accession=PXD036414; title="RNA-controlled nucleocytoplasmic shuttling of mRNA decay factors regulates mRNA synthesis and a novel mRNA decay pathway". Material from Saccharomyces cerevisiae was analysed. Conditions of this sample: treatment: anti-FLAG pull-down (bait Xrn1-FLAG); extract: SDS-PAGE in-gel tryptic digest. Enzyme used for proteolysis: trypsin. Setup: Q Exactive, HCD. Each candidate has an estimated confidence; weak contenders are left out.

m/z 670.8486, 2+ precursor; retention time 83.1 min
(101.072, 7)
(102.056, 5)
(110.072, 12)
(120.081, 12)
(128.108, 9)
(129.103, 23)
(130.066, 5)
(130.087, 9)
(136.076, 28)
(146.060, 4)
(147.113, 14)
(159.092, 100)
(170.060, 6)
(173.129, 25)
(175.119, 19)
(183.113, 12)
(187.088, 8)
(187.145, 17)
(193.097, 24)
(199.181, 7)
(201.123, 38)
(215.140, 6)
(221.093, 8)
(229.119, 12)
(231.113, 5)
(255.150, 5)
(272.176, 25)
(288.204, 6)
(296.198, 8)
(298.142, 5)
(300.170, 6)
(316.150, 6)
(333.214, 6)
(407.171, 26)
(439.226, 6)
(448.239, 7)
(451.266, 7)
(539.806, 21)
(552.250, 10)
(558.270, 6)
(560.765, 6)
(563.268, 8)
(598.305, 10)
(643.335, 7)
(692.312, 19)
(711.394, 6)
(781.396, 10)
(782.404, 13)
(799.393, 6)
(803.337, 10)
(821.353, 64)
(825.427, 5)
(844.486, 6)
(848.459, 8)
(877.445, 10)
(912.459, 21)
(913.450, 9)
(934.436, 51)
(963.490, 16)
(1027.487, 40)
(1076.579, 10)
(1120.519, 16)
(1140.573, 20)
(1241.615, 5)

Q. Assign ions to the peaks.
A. 175.119 [y1 +R]; 288.204 [y2 +I]; 451.266 [y3 +Y]; 598.305 [y4 +M(ox)]; 711.394 [y5 +I]; 825.427 [y6 +N]; 912.459 [y7 +S]; 1027.487 [y8 +D]; 1140.573 [y9 +I]; 1241.615 [y10 +T]; 201.123 [b2 +VT]; 848.459 [y7-CH4SO]; 963.490 [y8-CH4SO]; 1076.579 [y9-CH4SO]; 183.113 [b2-H2O]; 296.198 [b3-H2O]; 173.129 [a2]; 298.142 [int IDS-H2O]; 316.150 [int IDS]; 136.076 [Imm-Y]

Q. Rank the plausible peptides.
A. VTIDSNIM(ox)YIR
Reliability: 99%
Alternative assignments: -

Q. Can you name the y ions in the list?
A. y1, y2, y3, y4, y5, y6, y7, y8, y9 and y10.